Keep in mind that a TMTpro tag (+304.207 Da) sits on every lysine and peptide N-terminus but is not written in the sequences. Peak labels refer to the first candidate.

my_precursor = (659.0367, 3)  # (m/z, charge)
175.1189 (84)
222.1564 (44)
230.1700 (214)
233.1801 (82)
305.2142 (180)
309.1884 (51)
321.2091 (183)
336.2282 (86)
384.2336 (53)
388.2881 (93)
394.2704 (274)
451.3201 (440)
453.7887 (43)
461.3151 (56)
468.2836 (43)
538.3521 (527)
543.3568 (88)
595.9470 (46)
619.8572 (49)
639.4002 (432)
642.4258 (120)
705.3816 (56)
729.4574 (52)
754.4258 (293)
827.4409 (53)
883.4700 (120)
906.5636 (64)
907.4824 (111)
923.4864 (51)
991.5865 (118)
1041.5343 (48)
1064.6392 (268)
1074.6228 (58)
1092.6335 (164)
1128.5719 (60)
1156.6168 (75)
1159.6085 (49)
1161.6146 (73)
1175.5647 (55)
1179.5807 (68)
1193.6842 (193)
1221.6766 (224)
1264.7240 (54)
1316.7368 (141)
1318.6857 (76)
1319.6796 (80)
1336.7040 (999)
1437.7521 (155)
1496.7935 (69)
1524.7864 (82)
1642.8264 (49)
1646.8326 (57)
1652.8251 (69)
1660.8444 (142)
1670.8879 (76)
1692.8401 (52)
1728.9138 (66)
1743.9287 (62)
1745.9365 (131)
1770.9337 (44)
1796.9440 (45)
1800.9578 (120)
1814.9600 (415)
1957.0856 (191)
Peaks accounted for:
m/z 1336.7040: b10
m/z 538.3521: y2
m/z 451.3201: y1
m/z 639.4002: y3
m/z 754.4258: y4
m/z 1064.6392: a8
m/z 1221.6766: b9
m/z 1193.6842: a9
m/z 305.2142: cleaved tag
m/z 1092.6335: b8
m/z 1437.7521: b11
m/z 642.4258: b3-NH3
m/z 883.4700: y5
m/z 991.5865: b7
m/z 543.3568: b2-NH3
m/z 1524.7864: b12
m/z 1319.6796: b10-NH3
m/z 1318.6857: b10-H2O
m/z 1496.7935: a12
m/z 1128.5719: y8
m/z 1074.6228: b8-H2O
m/z 461.3151: b1
m/z 729.4574: b4-NH3
m/z 1041.5343: y7
Leading candidate: RVVSTSGTEDTSK
Reliability: 99%
Alternatives: none
Mods: only the fixed ones | Formula: C70[13C]14H145N19[15N]4O30 | Precursor mass error: +0.2 ppm | Intensity explained: 57% | Cleavages seen: 9 of 12 | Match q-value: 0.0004 | From protein: Patatin-like phospholipase domain-containing protein 6 (Pnpla6, Q3TRM4) | Location: 353-365 | Measured neutral mass: 1974.088 Da | Residues whose order the peaks leave open: V2-T5

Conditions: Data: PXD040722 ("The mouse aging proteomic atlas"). Species of origin: Mus musculus. Experimental condition: strain: C57BL/6J; genotype: wild type; mixed in run: ages 6, 15, 24 and 30 months. The peptides come from proteins digested with trypsin. The spectra were recorded on Orbitrap Fusion Lumos.